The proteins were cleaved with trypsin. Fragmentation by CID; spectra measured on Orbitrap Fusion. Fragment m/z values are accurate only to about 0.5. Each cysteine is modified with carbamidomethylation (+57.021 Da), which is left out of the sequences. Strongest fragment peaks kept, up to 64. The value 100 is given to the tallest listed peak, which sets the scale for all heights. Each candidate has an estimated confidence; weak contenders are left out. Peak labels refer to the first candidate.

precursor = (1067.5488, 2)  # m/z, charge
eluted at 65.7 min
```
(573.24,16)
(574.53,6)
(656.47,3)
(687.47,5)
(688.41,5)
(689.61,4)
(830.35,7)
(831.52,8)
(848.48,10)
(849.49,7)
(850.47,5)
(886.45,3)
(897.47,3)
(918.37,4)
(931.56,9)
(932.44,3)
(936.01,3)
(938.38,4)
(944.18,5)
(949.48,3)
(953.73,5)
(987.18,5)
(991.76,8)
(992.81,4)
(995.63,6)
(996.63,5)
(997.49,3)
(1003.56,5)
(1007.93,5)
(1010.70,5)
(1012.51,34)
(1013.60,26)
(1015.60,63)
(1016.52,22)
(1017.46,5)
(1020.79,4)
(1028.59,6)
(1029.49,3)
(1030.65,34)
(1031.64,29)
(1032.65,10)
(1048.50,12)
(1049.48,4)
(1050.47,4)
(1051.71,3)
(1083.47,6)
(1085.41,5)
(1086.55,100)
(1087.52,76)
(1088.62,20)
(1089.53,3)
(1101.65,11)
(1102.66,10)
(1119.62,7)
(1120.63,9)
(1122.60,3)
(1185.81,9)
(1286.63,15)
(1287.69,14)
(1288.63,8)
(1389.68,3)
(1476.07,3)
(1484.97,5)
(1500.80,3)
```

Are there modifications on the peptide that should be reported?
The answer is no.

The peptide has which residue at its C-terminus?
Arginine, R.

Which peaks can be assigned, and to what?
y5: 573.24
y6: 688.41
y8: 918.37
y9: 1015.60
y10: 1086.55
y11: 1185.81
y12: 1286.63
y14: 1500.80
y18^2: 1010.70
b7: 848.48
b8: 949.48
b9: 1048.50
b10: 1119.62
b7-H2O: 830.35
b7-NH3: 831.52
b8-H2O: 931.56
b9-H2O: 1030.65
b10-H2O: 1101.65
y9 M+1: 1016.52
b9 M+1: 1049.48
y10 M+1: 1087.52
y12 M+1: 1287.69

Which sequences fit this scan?
NYNIETLTVAPTEDPTLSR (prob. 99%)

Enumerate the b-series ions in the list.
b7, b8, b9 and b10.